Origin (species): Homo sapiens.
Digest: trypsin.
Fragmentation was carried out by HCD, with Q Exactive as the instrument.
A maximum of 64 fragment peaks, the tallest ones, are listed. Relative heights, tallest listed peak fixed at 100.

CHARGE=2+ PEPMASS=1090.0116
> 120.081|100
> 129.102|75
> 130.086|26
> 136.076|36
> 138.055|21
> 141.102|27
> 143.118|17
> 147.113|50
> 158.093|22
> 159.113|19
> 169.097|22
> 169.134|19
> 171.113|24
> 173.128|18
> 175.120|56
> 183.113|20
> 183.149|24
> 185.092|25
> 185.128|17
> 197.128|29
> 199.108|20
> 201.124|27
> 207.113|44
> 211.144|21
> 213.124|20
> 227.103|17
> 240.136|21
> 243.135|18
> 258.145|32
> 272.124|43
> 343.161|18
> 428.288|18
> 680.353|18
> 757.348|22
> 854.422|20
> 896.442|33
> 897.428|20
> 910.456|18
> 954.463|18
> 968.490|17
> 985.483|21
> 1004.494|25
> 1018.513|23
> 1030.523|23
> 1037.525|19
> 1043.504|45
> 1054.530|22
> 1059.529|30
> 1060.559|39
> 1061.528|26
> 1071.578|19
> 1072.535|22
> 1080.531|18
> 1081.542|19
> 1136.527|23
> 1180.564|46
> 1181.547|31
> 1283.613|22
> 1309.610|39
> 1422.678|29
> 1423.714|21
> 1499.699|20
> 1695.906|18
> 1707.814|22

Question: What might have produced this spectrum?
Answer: GDVAEGDLIEHFSQ(+0.98)FGTVEK, probability 95%

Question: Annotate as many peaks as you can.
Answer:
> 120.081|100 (Imm-F)
> 129.102|75 (y1-H2O+)
> 130.086|26 (y1-NH3+)
> 136.076|36 (none)
> 138.055|21 (none)
> 141.102|27 (none)
> 143.118|17 (none)
> 147.113|50 (y1+)
> 158.093|22 (none)
> 159.113|19 (none)
> 169.097|22 (none)
> 169.134|19 (none)
> 171.113|24 (none)
> 173.128|18 (none)
> 175.120|56 (none)
> 183.113|20 (none)
> 183.149|24 (none)
> 185.092|25 (none)
> 185.128|17 (none)
> 197.128|29 (none)
> 199.108|20 (none)
> 201.124|27 (none)
> 207.113|44 (none)
> 211.144|21 (none)
> 213.124|20 (none)
> 227.103|17 (none)
> 240.136|21 (none)
> 243.135|18 (none)
> 258.145|32 (y2-H2O+)
> 272.124|43 (b3+)
> 343.161|18 (b4+)
> 428.288|18 (none)
> 680.353|18 (y6+)
> 757.348|22 (b8+)
> 854.422|20 (y15++)
> 896.442|33 (y8+)
> 897.428|20 (none)
> 910.456|18 (none)
> 954.463|18 (y17++)
> 968.490|17 (none)
> 985.483|21 (none)
> 1004.494|25 (none)
> 1018.513|23 (none)
> 1030.523|23 (none)
> 1037.525|19 (none)
> 1043.504|45 (y9+)
> 1054.530|22 (none)
> 1059.529|30 (none)
> 1060.559|39 (none)
> 1061.528|26 (none)
> 1071.578|19 (none)
> 1072.535|22 (none)
> 1080.531|18 (none)
> 1081.542|19 (none)
> 1136.527|23 (b11+)
> 1180.564|46 (y10+)
> 1181.547|31 (none)
> 1283.613|22 (b12+)
> 1309.610|39 (y11+)
> 1422.678|29 (y12+)
> 1423.714|21 (none)
> 1499.699|20 (none)
> 1695.906|18 (none)
> 1707.814|22 (y15+)

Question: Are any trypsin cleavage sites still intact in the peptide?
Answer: No, none.

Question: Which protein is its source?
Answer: Heterogeneous nuclear ribonucleoprotein A0 (HNRNPA0, Q13151), residues 107 to 126.

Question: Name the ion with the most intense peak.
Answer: m/z 120.081 is Imm-F: the immonium ion of phenylalanine.